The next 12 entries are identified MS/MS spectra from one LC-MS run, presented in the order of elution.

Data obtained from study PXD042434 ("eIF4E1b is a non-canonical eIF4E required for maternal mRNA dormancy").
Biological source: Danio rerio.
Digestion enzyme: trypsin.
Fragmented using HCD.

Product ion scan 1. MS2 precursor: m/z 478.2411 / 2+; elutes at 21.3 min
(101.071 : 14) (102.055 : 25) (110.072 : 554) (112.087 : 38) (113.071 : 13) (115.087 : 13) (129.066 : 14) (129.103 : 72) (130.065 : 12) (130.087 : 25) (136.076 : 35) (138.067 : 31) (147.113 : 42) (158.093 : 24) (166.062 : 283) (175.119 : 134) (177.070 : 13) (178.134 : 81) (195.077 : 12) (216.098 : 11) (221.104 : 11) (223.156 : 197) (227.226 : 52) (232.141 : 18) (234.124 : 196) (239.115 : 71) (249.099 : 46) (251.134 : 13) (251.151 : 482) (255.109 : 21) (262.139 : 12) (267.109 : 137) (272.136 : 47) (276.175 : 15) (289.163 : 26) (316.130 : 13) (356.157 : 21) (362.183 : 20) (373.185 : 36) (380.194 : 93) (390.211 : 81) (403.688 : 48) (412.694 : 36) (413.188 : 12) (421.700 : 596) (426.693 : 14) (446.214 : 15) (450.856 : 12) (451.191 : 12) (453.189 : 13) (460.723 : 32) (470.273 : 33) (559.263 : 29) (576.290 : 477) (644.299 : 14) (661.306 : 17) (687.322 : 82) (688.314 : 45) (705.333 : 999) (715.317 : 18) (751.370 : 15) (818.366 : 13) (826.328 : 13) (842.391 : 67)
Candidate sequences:
* LHEWTNR | very strong, 99%
Peak labels:
102.06,immonium E
110.07,immonium H
112.09,immonium R-NH3
158.09,y1-NH3
175.12,y1
216.10,int(TN)
223.16,a2
239.12,int(HE-CO)
249.10,int(HE-H2O)
251.15,b2
267.11,int(HE)
272.14,y2-NH3
289.16,y2
316.13,int(EW)
362.18,b3-H2O
373.19,y3-NH3
380.19,b3
390.21,y3
412.69,y6-H2O²⁺
413.19,y6-NH3²⁺
421.70,y6²⁺
453.19,int(HEW)
559.26,y4-NH3
576.29,y4
687.32,y5-H2O
705.33,y5
842.39,y6

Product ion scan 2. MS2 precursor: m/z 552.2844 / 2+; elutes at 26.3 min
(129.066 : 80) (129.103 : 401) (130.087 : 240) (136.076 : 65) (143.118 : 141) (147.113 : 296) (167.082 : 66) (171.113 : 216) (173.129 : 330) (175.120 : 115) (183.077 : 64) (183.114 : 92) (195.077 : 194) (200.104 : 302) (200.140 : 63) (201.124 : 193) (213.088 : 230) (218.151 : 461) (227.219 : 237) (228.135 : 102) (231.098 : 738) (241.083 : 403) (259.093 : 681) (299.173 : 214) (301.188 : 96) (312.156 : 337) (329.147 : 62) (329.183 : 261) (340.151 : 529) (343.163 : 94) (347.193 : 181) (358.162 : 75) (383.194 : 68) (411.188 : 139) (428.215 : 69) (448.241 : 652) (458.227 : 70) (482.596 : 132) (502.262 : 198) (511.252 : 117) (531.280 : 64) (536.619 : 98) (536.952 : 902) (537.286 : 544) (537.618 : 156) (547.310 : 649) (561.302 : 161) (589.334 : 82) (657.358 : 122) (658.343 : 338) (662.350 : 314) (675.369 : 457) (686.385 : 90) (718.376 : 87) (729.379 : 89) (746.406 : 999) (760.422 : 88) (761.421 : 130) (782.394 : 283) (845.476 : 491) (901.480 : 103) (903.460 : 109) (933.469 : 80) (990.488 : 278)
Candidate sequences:
* EEVAQVTEAK | very strong, 99%
Peak labels:
129.10,y1-H2O
130.09,y1-NH3
143.12,int(VA-CO)
147.11,y1
171.11,int(VA)
200.10,int(AQ)
200.14,y2-H2O
201.12,y2-NH3
218.15,y2
228.14,int(QV)
231.10,a2
241.08,b2-H2O
259.09,b2
299.17,int(VAQ)
329.18,y3-H2O
340.15,b3-H2O
347.19,y3
358.16,b3
411.19,b4-H2O
428.22,int(EVAQ)
448.24,y4
458.23,int(QVTE)
547.31,y5
657.36,y6-H2O
658.34,y6-NH3
675.37,y6
729.38,y7-NH3
746.41,y7
845.48,y8

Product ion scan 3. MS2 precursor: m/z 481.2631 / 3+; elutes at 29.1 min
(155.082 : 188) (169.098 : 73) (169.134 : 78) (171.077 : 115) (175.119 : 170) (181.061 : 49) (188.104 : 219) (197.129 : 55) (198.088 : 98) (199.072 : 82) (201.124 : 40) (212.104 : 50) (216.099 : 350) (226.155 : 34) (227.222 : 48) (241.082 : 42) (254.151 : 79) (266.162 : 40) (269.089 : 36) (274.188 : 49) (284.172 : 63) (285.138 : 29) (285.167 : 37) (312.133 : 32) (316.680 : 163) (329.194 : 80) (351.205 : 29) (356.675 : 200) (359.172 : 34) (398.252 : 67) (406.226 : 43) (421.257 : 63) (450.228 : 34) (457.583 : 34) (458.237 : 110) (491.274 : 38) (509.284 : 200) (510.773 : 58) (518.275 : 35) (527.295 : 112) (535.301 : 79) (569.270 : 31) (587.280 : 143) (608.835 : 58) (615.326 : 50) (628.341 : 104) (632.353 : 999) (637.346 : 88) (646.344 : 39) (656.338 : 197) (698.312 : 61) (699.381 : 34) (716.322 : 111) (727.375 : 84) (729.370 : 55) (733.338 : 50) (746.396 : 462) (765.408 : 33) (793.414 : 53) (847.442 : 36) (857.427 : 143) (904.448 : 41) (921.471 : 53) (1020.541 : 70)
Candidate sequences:
* APGPVVQFHPQHK | strong, 90%
Peak labels:
169.10,b2
266.16,y2-H2O
284.17,y2
406.23,y10³⁺
457.58,y12³⁺
491.27,y4-H2O
509.28,y4
510.77,y8²⁺
608.84,y10²⁺
637.35,y11²⁺
646.34,y5
793.41,y6
904.45,y7-NH3
921.47,y7
1020.54,y8
Apparently also in the isolation window: NTNPNFVR/2 at m/z 481.25, with y1 175.12, b2 216.10, y2 274.19, y3 421.26, y4 535.30, y5 632.35, y6 746.40, y7 847.44

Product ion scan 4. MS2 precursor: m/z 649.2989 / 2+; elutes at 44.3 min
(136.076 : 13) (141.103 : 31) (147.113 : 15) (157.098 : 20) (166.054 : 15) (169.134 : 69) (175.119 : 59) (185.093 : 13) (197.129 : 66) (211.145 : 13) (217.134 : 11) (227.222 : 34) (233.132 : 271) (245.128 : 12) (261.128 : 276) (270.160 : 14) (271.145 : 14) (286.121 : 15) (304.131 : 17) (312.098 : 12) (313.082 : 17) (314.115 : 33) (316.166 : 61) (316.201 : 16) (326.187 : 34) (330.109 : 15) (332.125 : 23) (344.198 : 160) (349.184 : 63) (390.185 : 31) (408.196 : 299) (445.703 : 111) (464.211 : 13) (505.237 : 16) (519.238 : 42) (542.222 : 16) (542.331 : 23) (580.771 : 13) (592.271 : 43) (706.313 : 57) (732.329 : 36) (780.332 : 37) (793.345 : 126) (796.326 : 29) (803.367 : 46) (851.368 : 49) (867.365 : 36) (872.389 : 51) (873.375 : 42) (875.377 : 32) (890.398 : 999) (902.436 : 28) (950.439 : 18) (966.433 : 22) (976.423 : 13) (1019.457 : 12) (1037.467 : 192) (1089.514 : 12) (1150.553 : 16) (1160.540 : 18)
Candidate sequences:
* M(ox)LFPSGGQDSSR | very strong, 99%
Peak labels:
157.10,int(PS-CO)
175.12,y1
185.09,int(PS)
197.13,b2-CH4SO
233.13,a2
245.13,y2-NH3
261.13,b2
344.20,b3-CH4SO
349.18,y3
390.19,b3-H2O
408.20,b3
445.70,y9²⁺
464.21,y4
519.24,y10²⁺
542.22,int(PSGGQD)
793.35,y8
872.39,y9-H2O
873.38,y9-NH3
890.40,y9
1019.46,y10-H2O
1037.47,y10
1150.55,y11

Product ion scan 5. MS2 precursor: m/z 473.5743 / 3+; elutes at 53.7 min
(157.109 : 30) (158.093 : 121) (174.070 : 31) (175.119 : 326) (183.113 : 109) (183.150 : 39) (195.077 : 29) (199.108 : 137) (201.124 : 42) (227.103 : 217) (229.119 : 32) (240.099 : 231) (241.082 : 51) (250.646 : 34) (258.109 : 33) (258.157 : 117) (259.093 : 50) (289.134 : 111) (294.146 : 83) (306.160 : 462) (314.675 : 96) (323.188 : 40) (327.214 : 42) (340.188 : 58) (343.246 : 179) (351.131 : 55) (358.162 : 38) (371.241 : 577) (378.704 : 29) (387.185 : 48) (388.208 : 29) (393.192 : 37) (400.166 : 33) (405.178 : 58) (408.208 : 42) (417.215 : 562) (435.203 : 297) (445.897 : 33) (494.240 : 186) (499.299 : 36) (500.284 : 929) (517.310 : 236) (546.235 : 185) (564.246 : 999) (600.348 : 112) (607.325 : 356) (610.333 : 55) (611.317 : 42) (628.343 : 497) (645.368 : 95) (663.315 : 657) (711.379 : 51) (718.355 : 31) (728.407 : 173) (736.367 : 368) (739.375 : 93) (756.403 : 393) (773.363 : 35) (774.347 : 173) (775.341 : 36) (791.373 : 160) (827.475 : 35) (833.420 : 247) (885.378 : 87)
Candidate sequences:
* RTLEQQVEEMR | very strong, 99%
Peak labels:
157.11,y1-H2O
158.09,y1-NH3
175.12,y1
201.12,int(VE-CO)
229.12,int(VE)
240.10,int(EQ-H2O)
241.08,int(EE-H2O)
250.65,b4²⁺
258.11,int(EQ)
258.16,b2
259.09,int(EE)
289.13,y2-NH3
306.16,y2
314.68,b5²⁺
343.25,a3
358.16,int(VEE)
371.24,b3
378.70,b6²⁺
387.19,y6-H2O²⁺
435.20,y3
500.28,b4
546.24,y4-H2O
564.25,y4
600.35,a5
610.33,b5-H2O
611.32,b5-NH3
628.34,b5
663.32,y5
728.41,a6
739.38,b6-NH3
756.40,b6
773.36,y6-H2O
774.35,y6-NH3
791.37,y6
Apparently also in the isolation window: IPEITMSR/2 at m/z 473.76, with b3 340.19, y3 393.19, y4 494.24, y5 607.33, y6 736.37, y7 833.42

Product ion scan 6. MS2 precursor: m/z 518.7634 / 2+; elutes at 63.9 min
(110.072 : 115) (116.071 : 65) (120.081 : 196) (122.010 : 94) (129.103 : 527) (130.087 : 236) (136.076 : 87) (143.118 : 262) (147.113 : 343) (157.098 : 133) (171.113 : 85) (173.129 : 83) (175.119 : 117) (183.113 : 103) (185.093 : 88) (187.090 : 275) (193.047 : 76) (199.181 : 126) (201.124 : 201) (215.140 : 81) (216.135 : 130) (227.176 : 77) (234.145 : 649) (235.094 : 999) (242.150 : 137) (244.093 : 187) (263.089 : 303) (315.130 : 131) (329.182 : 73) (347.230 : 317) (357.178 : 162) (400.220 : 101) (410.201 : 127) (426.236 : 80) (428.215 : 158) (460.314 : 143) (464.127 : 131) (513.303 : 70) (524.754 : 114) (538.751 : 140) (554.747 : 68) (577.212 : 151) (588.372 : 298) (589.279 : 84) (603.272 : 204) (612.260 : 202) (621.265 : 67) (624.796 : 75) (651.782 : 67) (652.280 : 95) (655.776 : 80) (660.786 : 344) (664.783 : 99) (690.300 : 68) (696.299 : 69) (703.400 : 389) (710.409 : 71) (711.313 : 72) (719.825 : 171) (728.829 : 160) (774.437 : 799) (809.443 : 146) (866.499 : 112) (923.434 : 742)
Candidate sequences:
* IC[+45.9877]ADGALLSK | strong, 90%
Peak labels:
129.10,y1-H2O
130.09,y1-NH3
147.11,y1
173.13,int(LS-CO)
183.11,int(LS-H2O)
199.18,int(LL-CO)
201.12,int(LS)
216.14,y2-H2O
227.18,int(LL)
234.15,y2
235.09,a2
242.15,int(GAL)
244.09,int(ADG)
263.09,b2
315.13,int(ADGA)
347.23,y3
357.18,int(DGAL)
460.31,y4
577.21,b6
588.37,y6
690.30,b7
703.40,y7
774.44,y8
923.43,y9

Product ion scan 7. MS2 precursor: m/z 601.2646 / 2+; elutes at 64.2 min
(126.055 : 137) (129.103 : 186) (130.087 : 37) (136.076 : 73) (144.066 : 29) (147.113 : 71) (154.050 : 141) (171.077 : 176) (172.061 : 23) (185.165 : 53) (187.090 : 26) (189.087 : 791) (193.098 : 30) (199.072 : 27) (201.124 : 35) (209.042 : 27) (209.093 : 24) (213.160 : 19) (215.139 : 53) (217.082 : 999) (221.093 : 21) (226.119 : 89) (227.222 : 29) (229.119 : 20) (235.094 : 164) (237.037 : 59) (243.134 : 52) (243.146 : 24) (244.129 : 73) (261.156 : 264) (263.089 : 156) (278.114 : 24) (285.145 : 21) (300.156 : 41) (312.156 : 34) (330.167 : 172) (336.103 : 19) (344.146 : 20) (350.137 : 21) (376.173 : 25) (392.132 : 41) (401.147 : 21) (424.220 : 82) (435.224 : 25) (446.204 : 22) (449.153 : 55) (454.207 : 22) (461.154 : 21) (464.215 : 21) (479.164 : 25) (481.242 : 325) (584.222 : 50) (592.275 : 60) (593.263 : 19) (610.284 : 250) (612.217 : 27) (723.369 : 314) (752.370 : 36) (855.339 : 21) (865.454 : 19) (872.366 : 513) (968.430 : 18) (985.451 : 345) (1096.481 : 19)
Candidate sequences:
* SELC[+45.9877]LEGYNK | strong, 90%
Peak labels:
129.10,y1-H2O
130.09,y1-NH3
136.08,immonium Y
147.11,y1
189.09,a2
193.10,int(GY-CO)
199.07,b2-H2O
215.14,int(EL-CO)
217.08,b2
221.09,int(GY)
235.09,int(LC[+45.9877]-CO)
243.13,int(EL)
243.15,y2-H2O
244.13,y2-NH3
261.16,y2
263.09,int(LC[+45.9877])
278.11,int(YN)
300.16,int(LEG)
312.16,b3-H2O
330.17,b3
350.14,int(EGY)
376.17,int(LC[+45.9877]L)
392.13,int(ELC[+45.9877])
424.22,y3
449.15,int(C[+45.9877]LEG)
461.15,b4-H2O
464.22,y4-NH3
479.16,b4
481.24,y4
592.28,y5-H2O
593.26,y5-NH3
610.28,y5
723.37,y6
855.34,y7-NH3
872.37,y7
968.43,y8-NH3
985.45,y8
1096.48,y9-H2O

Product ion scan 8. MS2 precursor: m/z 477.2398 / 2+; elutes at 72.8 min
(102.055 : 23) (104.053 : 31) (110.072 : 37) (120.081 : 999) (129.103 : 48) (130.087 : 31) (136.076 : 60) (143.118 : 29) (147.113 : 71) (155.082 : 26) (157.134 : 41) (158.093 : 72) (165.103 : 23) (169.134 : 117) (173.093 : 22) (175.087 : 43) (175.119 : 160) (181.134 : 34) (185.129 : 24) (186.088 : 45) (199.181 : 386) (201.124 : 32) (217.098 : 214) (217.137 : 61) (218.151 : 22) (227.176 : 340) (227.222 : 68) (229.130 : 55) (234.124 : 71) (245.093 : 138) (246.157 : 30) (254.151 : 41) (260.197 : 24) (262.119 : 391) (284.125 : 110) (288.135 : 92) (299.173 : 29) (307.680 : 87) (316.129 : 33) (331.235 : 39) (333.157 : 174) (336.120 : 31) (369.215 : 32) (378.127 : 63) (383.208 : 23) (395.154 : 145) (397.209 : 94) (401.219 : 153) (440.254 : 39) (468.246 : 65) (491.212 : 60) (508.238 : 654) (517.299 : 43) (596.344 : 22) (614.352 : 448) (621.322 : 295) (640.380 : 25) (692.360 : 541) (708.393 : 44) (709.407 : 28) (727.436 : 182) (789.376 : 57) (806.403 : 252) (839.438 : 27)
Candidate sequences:
* FNAILC[+45.9877]AR | strong, 90%
Peak labels:
120.08,immonium F
157.13,int(AI-CO)
158.09,y1-NH3
175.12,y1
185.13,int(AI)
186.09,int(NA)
199.18,int(IL-CO)
227.18,int(IL)
229.13,y2-NH3
234.12,a2
245.09,b2-NH3
246.16,y2
262.12,b2
299.17,int(NAI)
316.13,b3-NH3
333.16,b3
378.13,y3-NH3
395.15,y3
491.21,y4-NH3
508.24,y4
621.32,y5
692.36,y6
789.38,y7-NH3
806.40,y7

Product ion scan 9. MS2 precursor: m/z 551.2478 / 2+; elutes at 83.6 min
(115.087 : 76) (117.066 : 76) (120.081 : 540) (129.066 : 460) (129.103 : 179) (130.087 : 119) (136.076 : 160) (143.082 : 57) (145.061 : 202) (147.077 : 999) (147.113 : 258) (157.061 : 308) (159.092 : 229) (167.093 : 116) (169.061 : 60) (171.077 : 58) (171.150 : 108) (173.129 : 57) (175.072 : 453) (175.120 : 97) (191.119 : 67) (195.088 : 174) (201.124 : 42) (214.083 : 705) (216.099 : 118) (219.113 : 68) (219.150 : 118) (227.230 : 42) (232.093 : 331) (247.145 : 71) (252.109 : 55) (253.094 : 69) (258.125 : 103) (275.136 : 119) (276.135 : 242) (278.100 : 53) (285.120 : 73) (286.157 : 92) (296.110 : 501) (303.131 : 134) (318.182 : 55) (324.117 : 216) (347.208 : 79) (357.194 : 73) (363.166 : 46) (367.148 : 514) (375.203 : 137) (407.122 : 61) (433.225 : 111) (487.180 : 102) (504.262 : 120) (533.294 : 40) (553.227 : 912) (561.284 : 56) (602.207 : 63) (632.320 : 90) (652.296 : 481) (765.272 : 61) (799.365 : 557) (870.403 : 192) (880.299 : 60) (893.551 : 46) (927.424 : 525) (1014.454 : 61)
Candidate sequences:
* SSGAFVWAC[+45.9877]K | strong, 90%
Peak labels:
117.07,int(SG-CO)
120.08,immonium F
129.07,int(GA)
129.10,y1-H2O
130.09,y1-NH3
145.06,int(SG)
147.08,a2
147.11,y1
157.06,b2-H2O
159.09,immonium W
175.07,b2
191.12,int(AF-CO)
214.08,b3-H2O
216.10,int(SGA)
219.11,int(AF)
219.15,int(FV-CO)
232.09,b3
247.15,int(FV)
258.13,int(WA)
275.14,a4
276.14,int(GAF)
278.10,y2-H2O
285.12,b4-H2O
286.16,int(VW)
296.11,y2
303.13,b4
318.18,int(AFV)
357.19,int(VWA)
363.17,int(SGAF)
367.15,y3
375.20,int(GAFV)
407.12,int(WAC[+45.9877])
433.23,int(FVW)
504.26,int(AFVW)
553.23,y4
652.30,y5
799.37,y6
870.40,y7
927.42,y8
1014.45,y9

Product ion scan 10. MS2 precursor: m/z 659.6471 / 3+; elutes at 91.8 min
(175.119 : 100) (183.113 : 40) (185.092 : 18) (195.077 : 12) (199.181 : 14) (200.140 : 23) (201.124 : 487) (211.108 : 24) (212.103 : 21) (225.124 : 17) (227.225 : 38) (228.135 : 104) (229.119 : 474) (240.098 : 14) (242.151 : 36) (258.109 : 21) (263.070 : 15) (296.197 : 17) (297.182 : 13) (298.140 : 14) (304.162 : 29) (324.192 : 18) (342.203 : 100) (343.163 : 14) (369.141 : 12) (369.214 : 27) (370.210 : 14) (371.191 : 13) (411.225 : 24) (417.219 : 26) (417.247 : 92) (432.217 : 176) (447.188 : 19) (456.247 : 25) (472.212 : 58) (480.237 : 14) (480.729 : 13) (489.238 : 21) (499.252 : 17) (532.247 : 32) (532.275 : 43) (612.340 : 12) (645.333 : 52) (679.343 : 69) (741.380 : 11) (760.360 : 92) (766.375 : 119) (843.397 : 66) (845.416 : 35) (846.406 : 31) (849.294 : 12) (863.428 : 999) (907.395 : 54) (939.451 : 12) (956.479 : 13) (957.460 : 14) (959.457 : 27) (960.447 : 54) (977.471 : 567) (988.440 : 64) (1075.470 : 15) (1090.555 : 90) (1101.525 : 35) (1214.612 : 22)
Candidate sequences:
* LQQELEDTLM(ox)DLDNQR | strong, 90%
Peak labels:
175.12,y1
225.12,b2-NH3
242.15,b2
370.21,b3
417.22,y3
499.25,b4
532.25,y4
612.34,b5
645.33,y5
741.38,b6
760.36,y6
843.40,y7-CH4SO
907.40,y7
939.45,b8-H2O
956.48,y8-CH4SO
957.46,b8
Apparently also in the isolation window: DLINPSFDLER/2 at m/z 659.84, with b2 229.12, y2 304.16, b3 342.20, y3 417.25, b4 456.25, y4 532.28, y5 679.34, y6 766.38, y7 863.43, y8 977.47, y9 1090.56

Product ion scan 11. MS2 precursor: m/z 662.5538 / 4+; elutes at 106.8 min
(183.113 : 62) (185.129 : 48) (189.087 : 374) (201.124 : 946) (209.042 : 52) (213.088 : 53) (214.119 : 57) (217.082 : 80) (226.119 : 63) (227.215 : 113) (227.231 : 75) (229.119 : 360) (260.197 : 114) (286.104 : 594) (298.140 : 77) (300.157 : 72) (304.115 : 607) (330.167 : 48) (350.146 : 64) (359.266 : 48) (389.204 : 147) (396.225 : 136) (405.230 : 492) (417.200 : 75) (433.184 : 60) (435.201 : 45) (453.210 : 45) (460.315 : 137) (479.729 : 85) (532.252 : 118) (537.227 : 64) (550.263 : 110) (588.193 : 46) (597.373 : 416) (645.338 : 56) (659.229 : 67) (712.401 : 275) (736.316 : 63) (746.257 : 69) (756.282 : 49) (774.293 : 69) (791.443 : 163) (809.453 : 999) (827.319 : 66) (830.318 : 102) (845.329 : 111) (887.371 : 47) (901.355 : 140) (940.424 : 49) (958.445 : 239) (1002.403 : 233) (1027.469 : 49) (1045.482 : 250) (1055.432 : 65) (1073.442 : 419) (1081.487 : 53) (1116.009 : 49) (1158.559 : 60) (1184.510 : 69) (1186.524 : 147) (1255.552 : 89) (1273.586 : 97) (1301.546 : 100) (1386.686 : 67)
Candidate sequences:
* STDIATAC[+45.9877]EHSVLDLSC[+45.9877]PDHTVIK | strong, 90%
Peak labels:
183.11,int(LS-H2O)
185.13,int(IA)
189.09,b2
201.12,int(LS)
213.09,int(PD)
217.08,int(TD)
229.12,int(DI)
260.20,y2
286.10,b3-H2O
300.16,int(DIA)
304.12,b3
330.17,int(TDI)
350.15,int(PDH)
359.27,y3
389.20,a4
396.23,y7-H2O²⁺
405.23,y7²⁺
417.20,b4
453.21,int(EHSV)
460.32,y4
479.73,y8²⁺
550.26,int(PDHTV)
597.37,y5
712.40,y6
736.32,b14-H2O²⁺
791.44,y7-H2O
809.45,y7
958.45,y8
1027.47,y9-H2O
1045.48,y9
1116.01,y20²⁺
1158.56,y10
1273.59,y11
1386.69,y12

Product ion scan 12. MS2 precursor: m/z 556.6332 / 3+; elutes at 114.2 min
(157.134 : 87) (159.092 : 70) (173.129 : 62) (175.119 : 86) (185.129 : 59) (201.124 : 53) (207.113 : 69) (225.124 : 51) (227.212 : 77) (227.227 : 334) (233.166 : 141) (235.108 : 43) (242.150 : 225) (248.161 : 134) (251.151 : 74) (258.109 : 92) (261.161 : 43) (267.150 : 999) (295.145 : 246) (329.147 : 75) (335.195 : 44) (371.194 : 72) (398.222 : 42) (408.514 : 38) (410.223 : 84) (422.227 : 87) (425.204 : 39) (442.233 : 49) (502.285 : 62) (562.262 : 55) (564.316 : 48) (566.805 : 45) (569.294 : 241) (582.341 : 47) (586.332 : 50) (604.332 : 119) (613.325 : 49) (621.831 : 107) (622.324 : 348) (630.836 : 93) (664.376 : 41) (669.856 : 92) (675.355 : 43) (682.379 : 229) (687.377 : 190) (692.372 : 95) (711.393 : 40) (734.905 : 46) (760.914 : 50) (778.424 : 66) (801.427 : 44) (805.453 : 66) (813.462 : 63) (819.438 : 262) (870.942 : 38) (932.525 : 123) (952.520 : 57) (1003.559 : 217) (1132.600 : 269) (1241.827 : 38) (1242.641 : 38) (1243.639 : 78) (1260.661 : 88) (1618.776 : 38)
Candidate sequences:
* FFLQEALHLFSSTK | very strong, 99%
Peak labels:
157.13,int(AL-CO)
159.09,y3-H2O²⁺
185.13,int(AL)
207.11,int(FS-CO)
233.17,int(FL-CO)
235.11,int(FS)
242.15,int(LQ)
248.16,y2
251.15,int(LH)
258.11,int(QE)
261.16,int(FL)
267.15,a2
295.15,b2
329.15,int(QEA)
335.20,y3
371.19,int(LQE)
398.22,int(HLF)
410.22,y7²⁺
422.23,y4
442.23,int(LQEA)
502.29,y9²⁺
566.81,y10²⁺
569.29,y5
621.83,y11-H2O²⁺
622.32,y11-NH3²⁺
630.84,y11²⁺
682.38,y6
687.38,y12²⁺
760.91,y13²⁺
801.43,y7-H2O
819.44,y7
932.53,y8
1003.56,y9
1132.60,y10
1242.64,y11-H2O
1243.64,y11-NH3
1260.66,y11